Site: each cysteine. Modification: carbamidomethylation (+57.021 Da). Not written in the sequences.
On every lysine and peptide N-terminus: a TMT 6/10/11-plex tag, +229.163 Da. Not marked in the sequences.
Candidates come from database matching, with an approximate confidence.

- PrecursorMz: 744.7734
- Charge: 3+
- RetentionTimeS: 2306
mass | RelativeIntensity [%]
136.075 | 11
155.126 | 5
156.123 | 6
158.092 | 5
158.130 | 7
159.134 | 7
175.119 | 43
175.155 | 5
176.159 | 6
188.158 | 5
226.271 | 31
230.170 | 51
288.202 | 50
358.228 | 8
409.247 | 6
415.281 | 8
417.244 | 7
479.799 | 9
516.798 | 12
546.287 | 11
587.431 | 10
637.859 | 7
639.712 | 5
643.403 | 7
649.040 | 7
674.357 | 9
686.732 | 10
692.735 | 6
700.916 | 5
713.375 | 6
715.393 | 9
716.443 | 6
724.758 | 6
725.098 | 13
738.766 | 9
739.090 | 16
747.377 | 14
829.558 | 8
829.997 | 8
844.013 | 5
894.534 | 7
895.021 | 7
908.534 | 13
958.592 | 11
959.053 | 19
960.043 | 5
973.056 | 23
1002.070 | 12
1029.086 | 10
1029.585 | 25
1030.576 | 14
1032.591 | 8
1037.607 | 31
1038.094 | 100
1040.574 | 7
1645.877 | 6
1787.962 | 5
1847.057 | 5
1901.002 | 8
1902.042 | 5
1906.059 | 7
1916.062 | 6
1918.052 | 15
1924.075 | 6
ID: KLEELEKEEELR
Posterior probability: 99%
Modifications: only the fixed ones
Elemental formula: C90[13C]12H173N20[15N]3O31
Calculated mass: 2231.2981 Da
Error: +0.1 ppm
Intensity explained: 41%
Cleavages seen: 8 of 11
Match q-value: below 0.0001
Source protein: GTP-binding protein 4 (GTPBP4, Q9BZE4)
Location: 449-460
Species: Homo sapiens
Residues whose order the peaks leave open: L2-E3, L5-E6, K7-E8
Fragment matches: 158.09 [y1-NH3+], 175.12 [y1+], 230.17 [tag ion], 288.20 [y2+], 415.28 [b3++], 417.24 [y3+], 479.80 [b4++], 516.80 [y6++], 546.29 [y4+], 587.43 [b1+], 637.86 [y8++], 738.77 [prec-H2O+++], 739.09 [prec-NH3+++], 829.56 [b3+], 844.01 [b8++], 908.53 [b9++], 958.59 [b4+], 973.06 [b10++], 1029.59 [b11++], 1032.59 [y6+], 1645.88 [y11+]

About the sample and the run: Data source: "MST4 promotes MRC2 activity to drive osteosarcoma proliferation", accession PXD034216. The sample was sourced from Homo sapiens. Conditions of this sample: strain: SaOS-2; material: osteosarcoma cells; tmt mix: MST4 overexpression and empty vector control, three replicates each. The proteins had been digested by trypsin. Spectra were acquired by HCD fragmentation; the instrument was Orbitrap Fusion.